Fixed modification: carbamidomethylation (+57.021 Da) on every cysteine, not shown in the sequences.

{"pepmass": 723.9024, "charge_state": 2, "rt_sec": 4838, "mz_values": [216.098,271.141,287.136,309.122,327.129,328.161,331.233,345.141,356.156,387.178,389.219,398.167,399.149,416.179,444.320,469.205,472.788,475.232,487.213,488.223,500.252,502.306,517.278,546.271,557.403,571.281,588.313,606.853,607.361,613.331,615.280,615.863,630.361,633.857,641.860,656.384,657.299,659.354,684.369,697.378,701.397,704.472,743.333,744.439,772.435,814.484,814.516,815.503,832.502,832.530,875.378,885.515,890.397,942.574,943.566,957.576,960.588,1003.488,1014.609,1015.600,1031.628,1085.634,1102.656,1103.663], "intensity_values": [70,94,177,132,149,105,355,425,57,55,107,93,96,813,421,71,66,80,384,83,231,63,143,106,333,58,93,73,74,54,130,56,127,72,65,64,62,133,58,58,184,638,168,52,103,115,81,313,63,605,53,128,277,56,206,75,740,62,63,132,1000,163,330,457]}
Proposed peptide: (ac)-SSQAAQQFLLLAK
Confidence in the match: near certain
Formula: C65H107N17O20 | Monoisotopic mass: 1445.7878 Da | Intensity explained: 73% | Cleavages seen: 9 of 12 | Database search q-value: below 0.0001 | Measured neutral mass: 1445.790 Da | Order not shown by the fragments: S1-S2, L11-K13
Fragment ions:
- int(SQ), 216.098
- int(QAA), 271.141
- int(SQA), 287.136
- b3-H2O, 327.129
- int(AQQ), 328.161
- y3, 331.233
- b3, 345.141
- int(QFL), 389.219
- b4-H2O, 398.167
- b4-NH3, 399.149
- b4, 416.179
- y4, 444.320
- b5-H2O, 469.205
- int(AQQF), 475.232
- b5, 487.213
- int(QFLL), 502.306
- int(QQFL), 517.278
- y5, 557.403
- b6, 615.280
- y11++, 615.863
- y6, 704.472
- b7, 743.333
- y7-NH3, 815.503
- y7, 832.530
- b8, 890.397
- y8-NH3, 943.566
- y8, 960.588
- b9, 1003.488
- y9-NH3, 1014.609
- y9, 1031.628
- y10-NH3, 1085.634
- y10, 1102.656

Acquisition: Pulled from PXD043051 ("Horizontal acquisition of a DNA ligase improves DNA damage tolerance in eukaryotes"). The sample analysed here came from Adineta vaga. For digestion, trypsin was used. Spectrometer: timsTOF Pro.